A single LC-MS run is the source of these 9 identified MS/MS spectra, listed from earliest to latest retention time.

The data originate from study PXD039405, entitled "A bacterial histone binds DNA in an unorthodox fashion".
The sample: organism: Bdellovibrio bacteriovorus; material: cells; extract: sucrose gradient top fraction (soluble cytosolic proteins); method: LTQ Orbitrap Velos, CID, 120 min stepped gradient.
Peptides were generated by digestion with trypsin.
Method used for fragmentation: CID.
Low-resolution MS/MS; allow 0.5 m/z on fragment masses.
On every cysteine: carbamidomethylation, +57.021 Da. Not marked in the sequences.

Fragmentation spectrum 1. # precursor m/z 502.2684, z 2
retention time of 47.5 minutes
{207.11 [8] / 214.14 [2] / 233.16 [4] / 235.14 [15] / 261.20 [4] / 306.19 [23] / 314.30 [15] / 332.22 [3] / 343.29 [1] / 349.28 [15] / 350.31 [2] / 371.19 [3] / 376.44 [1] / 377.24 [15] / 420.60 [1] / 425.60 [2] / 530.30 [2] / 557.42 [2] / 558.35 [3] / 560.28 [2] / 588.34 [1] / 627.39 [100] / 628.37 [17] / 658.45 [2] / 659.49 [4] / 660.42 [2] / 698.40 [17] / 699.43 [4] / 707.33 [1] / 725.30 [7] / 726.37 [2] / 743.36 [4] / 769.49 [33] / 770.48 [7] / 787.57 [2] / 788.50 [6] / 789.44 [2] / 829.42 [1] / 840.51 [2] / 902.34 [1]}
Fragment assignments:
207.11 a2
235.14 b2
306.19 b3
314.30 y5²⁺
377.24 b4
627.39 y5
628.37 y5+i
698.40 y6
769.49 y7
770.48 y7+i
829.42 b8
840.51 y8
Peptide: YAAAPQNLR, firm
Formula: C44H70N14O13
Calculated monoisotopic mass: 1002.5247 Da
Share of listed intensity explained: 75%
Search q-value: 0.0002
Protein match: Alpha-2-macroglobulin (B9G79_16840, A0A1Z3NCB9)
Residues the ladder does not order: P5-L8

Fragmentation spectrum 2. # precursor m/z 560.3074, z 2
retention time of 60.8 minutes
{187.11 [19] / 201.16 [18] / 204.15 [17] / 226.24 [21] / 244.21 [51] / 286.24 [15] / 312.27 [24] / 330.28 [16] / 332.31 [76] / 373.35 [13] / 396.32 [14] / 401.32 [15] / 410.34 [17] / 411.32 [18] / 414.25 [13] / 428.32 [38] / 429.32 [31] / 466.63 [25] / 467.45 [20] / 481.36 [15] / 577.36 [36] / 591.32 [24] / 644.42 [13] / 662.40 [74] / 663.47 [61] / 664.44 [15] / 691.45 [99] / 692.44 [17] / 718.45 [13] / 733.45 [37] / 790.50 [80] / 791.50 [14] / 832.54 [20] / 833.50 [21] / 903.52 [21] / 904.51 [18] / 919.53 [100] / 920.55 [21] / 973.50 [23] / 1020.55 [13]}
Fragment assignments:
201.16 b2
312.27 b3-H2O
330.28 b3
373.35 y3
401.32 a4
411.32 b4-H2O
577.36 y5
691.45 y6
692.44 y6+i
790.50 y7
791.50 y7+i
919.53 y8
920.55 y8+i
973.50 b9
1020.55 y9
Peptide: VTEVNGM[+15.9949]LIK, firm
Formula: C48H86N12O16S
Calculated monoisotopic mass: 1118.6005 Da
Share of listed intensity explained: 42%
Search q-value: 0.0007
Protein match: EscN/YscN/HrcN family type III secretion system ATPase (fliI, A0A150WV79)
Residues the ladder does not order: G6-M7

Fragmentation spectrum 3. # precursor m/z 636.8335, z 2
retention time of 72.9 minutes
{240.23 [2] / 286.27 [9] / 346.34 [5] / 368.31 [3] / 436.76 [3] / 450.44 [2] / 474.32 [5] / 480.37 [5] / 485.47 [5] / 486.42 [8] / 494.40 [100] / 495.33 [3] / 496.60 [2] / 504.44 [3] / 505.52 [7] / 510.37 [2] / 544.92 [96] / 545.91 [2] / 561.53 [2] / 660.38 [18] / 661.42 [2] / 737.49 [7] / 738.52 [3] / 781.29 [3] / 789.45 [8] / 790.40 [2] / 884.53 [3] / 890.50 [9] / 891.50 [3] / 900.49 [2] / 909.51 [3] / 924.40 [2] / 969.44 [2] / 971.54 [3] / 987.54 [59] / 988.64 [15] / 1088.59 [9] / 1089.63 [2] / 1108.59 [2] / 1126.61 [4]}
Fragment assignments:
286.27 b3
346.34 y3
436.76 y7-H2O²⁺
474.32 y4
494.40 y8²⁺
544.92 y9²⁺
660.38 y5
661.42 y5+i
789.45 y6
790.40 y6+i
890.50 y7
891.50 y7+i
909.51 b8-H2O
969.44 y8-H2O
987.54 y8
988.64 y8+i
1088.59 y9
1089.63 y9+i
1108.59 b10-H2O
1126.61 b10
Peptide: ALTPTEWQAQK, firm
Formula: C57H89N15O18
Calculated monoisotopic mass: 1271.6510 Da
Share of listed intensity explained: 84%
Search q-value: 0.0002
Protein match: BolA-like protein (bolA, Q6MND0)
Residues the ladder does not order: A1-L2, A9-Q10

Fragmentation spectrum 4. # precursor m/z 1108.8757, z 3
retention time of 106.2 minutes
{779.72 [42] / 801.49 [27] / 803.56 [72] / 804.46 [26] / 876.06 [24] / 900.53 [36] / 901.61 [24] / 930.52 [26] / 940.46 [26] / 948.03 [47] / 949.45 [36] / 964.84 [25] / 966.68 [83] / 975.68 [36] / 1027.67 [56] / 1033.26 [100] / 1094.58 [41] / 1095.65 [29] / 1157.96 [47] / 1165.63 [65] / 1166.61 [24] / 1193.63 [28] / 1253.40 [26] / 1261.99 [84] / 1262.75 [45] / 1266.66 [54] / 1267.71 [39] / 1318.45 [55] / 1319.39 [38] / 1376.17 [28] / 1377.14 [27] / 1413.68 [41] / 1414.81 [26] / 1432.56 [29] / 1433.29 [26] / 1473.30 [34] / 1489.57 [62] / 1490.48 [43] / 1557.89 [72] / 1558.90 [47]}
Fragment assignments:
803.56 y7 or b7
940.46 y8 or b8
964.84 y20²⁺
1094.58 y10
1095.65 y10+i
1157.96 y24²⁺
1165.63 y11
1166.61 y11+i
1261.99 y26²⁺ or b26²⁺
1266.66 y12
1267.71 y12+i
1318.45 y27²⁺
1413.68 y13
1414.81 y13+i
1432.56 y29²⁺
1489.57 y30²⁺
1557.89 y15 or y31²⁺
Peptide: LPHNIDLHAVTGQGGGAEGSFTAPGHSSTFSFK, good
Formula: C147H218N42O47
Calculated monoisotopic mass: 3323.5960 Da
Share of listed intensity explained: 47%
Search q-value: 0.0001
Residues the ladder does not order: L1-H3, I5-D6, L7-A9, V10-Q13, G14-S20, P24-K33

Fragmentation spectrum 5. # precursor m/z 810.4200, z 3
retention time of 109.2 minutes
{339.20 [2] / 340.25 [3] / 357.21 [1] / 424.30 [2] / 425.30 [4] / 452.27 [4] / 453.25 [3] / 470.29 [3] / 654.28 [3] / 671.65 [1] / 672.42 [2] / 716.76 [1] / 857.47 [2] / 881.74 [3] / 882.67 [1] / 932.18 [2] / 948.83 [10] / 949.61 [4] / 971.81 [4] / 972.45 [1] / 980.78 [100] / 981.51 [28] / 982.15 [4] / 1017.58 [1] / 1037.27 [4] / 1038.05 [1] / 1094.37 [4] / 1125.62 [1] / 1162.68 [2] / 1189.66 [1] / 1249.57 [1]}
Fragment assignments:
340.25 b3-NH3
452.27 b4-H2O
470.29 b4
654.28 y17³⁺
881.74 y15²⁺
980.78 y17²⁺
1037.27 y18²⁺
1094.37 y19²⁺
1189.66 y10
Peptide: QNNIPTFPTQVGM[+15.9949]KPEEILEK, good
Formula: C107H173N27O35S
Calculated monoisotopic mass: 2428.2308 Da
Share of listed intensity explained: 61%
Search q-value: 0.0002
Protein match: Signal recognition particle protein (srp54, Q6ML93)
Residues the ladder does not order: Q1-N2, P5-T6, F7-V11, G12-K21

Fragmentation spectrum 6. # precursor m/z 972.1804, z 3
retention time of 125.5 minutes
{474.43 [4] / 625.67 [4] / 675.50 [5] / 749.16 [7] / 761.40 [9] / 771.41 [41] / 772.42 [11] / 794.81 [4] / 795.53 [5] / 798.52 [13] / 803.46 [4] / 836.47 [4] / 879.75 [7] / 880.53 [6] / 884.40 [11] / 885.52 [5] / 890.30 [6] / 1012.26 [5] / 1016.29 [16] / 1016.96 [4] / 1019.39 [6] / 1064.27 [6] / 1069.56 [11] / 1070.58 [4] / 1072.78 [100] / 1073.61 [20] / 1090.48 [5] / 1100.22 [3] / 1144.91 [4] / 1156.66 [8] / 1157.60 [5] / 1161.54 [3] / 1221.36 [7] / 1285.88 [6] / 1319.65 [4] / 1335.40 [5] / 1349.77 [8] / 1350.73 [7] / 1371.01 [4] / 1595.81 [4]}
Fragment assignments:
474.43 y4
675.50 b13²⁺
749.16 b14²⁺
771.41 y7
772.42 y7+i
798.52 b15²⁺
884.40 y8
885.52 y8+i
1016.29 b19²⁺
1069.56 y10
1070.58 y10+i
1072.78 b20²⁺
1156.66 y11 or b22²⁺
1221.36 b23²⁺
1285.88 b24²⁺
1319.65 y12
1335.40 b25²⁺
1349.77 b13
1350.73 b13+i
1371.01 b26²⁺
1595.81 b15
Peptide: ALPLYAHNALEGVFVYSGQLPAEEVAR, firm
Formula: C134H204N34O39
Calculated monoisotopic mass: 2913.5025 Da
Share of listed intensity explained: 72%
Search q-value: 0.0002
Protein match: diguanylate cyclase (B9G79_03750, A0A1Z3N5Q5)
Residues the ladder does not order: A1-V13, Y16-S17, G18-Q19, P21-E23

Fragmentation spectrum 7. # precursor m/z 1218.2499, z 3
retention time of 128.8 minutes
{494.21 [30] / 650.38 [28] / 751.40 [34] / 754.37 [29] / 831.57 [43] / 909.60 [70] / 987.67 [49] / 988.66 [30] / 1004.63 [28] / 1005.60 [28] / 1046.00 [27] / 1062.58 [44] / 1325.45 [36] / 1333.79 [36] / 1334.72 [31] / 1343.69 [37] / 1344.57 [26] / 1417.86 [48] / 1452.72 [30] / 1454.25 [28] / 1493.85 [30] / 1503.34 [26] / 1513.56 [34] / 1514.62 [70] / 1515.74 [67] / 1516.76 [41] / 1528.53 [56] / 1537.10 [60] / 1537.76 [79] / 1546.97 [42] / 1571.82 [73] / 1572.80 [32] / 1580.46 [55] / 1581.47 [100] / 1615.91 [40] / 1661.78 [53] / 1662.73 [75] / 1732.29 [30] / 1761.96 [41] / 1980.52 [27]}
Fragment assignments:
494.21 y4
650.38 y6
751.40 y7
831.57 y16²⁺
909.60 y9
1062.58 b10
1333.79 b13
1334.72 b13+i
1343.69 y13
1344.57 y13+i
1417.86 y27²⁺
1452.72 y28²⁺
1514.62 y15
1515.74 y15+i
1537.10 y30²⁺
1546.97 b15
1580.46 b31²⁺
1615.91 b32²⁺
1661.78 y16
1761.96 b17
Peptide: ELHSIPAAWGTAVNVQSMVFGNM[+15.9949]GDDSATGVAFTR, good
Formula: C158H242N44O52S2
Calculated monoisotopic mass: 3651.7086 Da
Share of listed intensity explained: 51%
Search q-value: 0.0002
Protein match: Pyruvate, phosphate dikinase (B9G79_12955, A0A1Z3NAB0)
Residues the ladder does not order: E1-I5, P6-A7, W9-G10, T11-V13, N14-V15, Q16-S17, M18-V19, G21-N22, M23-D26, S27-A28, G30-V31, F33-R35

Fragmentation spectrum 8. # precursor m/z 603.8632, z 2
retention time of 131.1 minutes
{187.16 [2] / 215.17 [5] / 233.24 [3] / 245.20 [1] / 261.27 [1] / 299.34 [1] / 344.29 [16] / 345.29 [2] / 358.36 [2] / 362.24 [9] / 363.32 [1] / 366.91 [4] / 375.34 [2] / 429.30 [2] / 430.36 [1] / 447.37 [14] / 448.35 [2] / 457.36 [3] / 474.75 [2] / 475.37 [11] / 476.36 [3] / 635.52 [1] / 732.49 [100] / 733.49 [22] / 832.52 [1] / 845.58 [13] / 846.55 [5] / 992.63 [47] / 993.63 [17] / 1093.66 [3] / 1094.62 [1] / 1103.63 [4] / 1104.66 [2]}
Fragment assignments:
187.16 a2
215.17 b2
344.29 b3-H2O
362.24 b3
363.32 b3+i
366.91 y6²⁺
375.34 y3
447.37 a4
457.36 b4-H2O
475.37 b4
476.36 b4+i
732.49 y6
733.49 y6+i
832.52 b7
845.58 y7
846.55 y7+i
992.63 y8
993.63 y8+i
1093.66 y9
1094.62 y9+i
Peptide: LTFIPFILDK, firm
Formula: C61H95N11O14
Calculated monoisotopic mass: 1205.7060 Da
Share of listed intensity explained: 92%
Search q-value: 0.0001
Protein match: Arylesterase (B9G79_16615, A0A1Z3NC86)
Residues the ladder does not order: P5-I7, L8-K10

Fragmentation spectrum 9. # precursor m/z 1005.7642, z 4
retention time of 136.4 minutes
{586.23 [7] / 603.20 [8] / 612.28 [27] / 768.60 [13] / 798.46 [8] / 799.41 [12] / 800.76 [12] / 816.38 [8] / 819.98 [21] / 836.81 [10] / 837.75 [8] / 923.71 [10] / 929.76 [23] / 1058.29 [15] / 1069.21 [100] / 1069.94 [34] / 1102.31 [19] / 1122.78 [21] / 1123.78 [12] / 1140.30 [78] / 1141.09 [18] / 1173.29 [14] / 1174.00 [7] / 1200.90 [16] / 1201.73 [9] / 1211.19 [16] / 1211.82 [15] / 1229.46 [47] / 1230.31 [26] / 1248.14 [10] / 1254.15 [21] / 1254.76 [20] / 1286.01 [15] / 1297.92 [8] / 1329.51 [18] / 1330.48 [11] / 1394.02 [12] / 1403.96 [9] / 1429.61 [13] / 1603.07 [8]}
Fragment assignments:
586.23 b5-NH3
603.20 b5
612.28 y5
768.60 y14²⁺
798.46 y7
799.41 b7-NH3
800.76 y22³⁺
816.38 b7
819.98 y23³⁺
836.81 y15²⁺
929.76 y26³⁺
1058.29 y19²⁺
1069.21 y30³⁺
1122.78 y20²⁺
1140.30 y32³⁺
1173.29 y33³⁺
1200.90 y22²⁺
1211.19 y34³⁺
1229.46 y23²⁺
1254.15 y35³⁺
1254.76 y11
1286.01 y24²⁺ or y36-H2O³⁺
1329.51 y25²⁺
1394.02 y26²⁺
1429.61 y27²⁺
1603.07 y30²⁺ or b30-H2O²⁺
Peptide: FLENVNVFSLAESLGGVESLIEHPAIM[+15.9949]THASVPPENR, firm
Formula: C178H279N47O57S
Calculated monoisotopic mass: 4019.0099 Da
Share of listed intensity explained: 74%
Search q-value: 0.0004
Residues the ladder does not order: F1-L2, N6-V7, F8-L10, S13-L14, G16-V17, S19-E22, P24-I26, M27-A30, S31-V32, P33-R37